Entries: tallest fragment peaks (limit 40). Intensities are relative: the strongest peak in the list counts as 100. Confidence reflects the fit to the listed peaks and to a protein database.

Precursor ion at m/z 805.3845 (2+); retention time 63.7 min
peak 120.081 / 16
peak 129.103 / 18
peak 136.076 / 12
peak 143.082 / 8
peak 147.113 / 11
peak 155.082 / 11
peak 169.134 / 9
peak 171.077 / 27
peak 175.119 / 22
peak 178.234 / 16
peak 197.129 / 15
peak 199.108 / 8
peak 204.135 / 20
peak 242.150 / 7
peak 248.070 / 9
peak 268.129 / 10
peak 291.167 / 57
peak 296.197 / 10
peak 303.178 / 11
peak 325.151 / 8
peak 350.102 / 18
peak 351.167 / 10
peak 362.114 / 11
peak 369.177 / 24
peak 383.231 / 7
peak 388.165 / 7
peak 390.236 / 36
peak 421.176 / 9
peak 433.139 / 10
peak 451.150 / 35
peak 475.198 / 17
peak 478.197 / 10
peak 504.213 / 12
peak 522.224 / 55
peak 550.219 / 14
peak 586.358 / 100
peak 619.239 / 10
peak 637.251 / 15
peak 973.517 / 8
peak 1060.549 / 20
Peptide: TPC(triox)TVSC(cam)NIPVVSGK, probable, 90%
Monoisotopic mass: 1608.7487 Da | Precursor mass error: +3.5 ppm | Bonds covered: 10 of 14 | Source protein: Fibrinogen beta chain (FGB, P02675) | Protein positions: 225-239 | Organism: Homo sapiens | Residues whose order the peaks leave open: T1-P2, C7-I9, P10-V11
Peak assignments: 147.113 -> y1+; 204.135 -> y2+; 291.167 -> y3+; 390.236 -> y4+; 586.358 -> y6+; 973.517 -> y9+; 1060.549 -> y10+; 199.108 -> b2+; 350.102 -> b3+; 451.150 -> b4+; 550.219 -> b5+; 637.251 -> b6+; 129.103 -> y1-H2O+; 433.139 -> b4-H2O+; 619.239 -> b6-H2O+; 522.224 -> a5+; 169.134 -> int(PV-CO); 197.129 -> int(PV); 248.070 -> int(SC(cam)); 296.197 -> int(PVV); 362.114 -> int(SC(cam)N); 383.231 -> int(PVVS); 388.165 -> int(C(cam)NI); 475.198 -> int(SC(cam)NI)

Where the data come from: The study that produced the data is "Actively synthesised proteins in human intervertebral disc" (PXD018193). Origin (species): Homo sapiens. Sample conditions: material: nucleus pulposus; treatment: ex vivo explant culture with heavy arginine and lysine in hypoxia (1% oxygen); time: 7 days; medium: arginine- and lysine-free alpha-MEM with 10% dialysed FBS, Arg6 and Lys4. enzyme=trypsin. MS2 spectra: HCD, acquired on Orbitrap Fusion Lumos.